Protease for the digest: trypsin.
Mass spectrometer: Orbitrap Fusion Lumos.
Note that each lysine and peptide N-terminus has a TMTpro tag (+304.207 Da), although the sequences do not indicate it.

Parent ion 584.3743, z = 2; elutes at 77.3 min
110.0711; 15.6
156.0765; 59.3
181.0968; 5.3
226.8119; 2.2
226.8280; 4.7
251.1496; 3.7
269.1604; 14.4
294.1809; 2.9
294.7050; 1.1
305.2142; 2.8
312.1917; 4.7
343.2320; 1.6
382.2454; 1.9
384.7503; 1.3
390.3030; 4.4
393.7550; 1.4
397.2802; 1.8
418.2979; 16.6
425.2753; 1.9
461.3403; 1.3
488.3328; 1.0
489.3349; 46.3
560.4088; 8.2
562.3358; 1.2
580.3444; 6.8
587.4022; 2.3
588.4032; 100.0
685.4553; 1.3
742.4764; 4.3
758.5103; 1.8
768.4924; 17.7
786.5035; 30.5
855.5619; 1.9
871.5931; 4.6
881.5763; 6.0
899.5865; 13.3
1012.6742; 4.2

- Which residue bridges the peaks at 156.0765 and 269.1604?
  The match is leucine or isoleucine (L/I): gap 113.0839, residue mass 113.0841.

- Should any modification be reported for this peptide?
  No modifications to list.

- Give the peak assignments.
  156.08 (y1 +H) | 269.16 (y2 +I) | 382.25 (y3 +L) | 580.34 (y5 +PT) | 418.30 (b1 +L) | 489.33 (b2 +A) | 588.40 (b3 +V) | 685.46 (b4 +P) | 786.50 (b5 +T) | 899.59 (b6 +L) | 1012.67 (b7 +I) | 251.15 (y2-18) | 562.34 (y5-18) | 768.49 (b5-18) | 881.58 (b6-18) | 390.30 (a1) | 461.34 (a2) | 560.41 (a3) | 758.51 (a5) | 871.59 (a6) | 294.18 (int(PTL-18)) | 312.19 (int(PTL)) | 425.28 (int(PTLI)) | 110.07 (immonium H) | 305.21 (tag ion)

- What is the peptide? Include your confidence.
  LAVPTLIH
How sure: high

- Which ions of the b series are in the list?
  b1, b2, b3, b4, b5, b6 and b7.

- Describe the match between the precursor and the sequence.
  The mass error is -0.6 ppm, as the calculated m/z is 584.3747.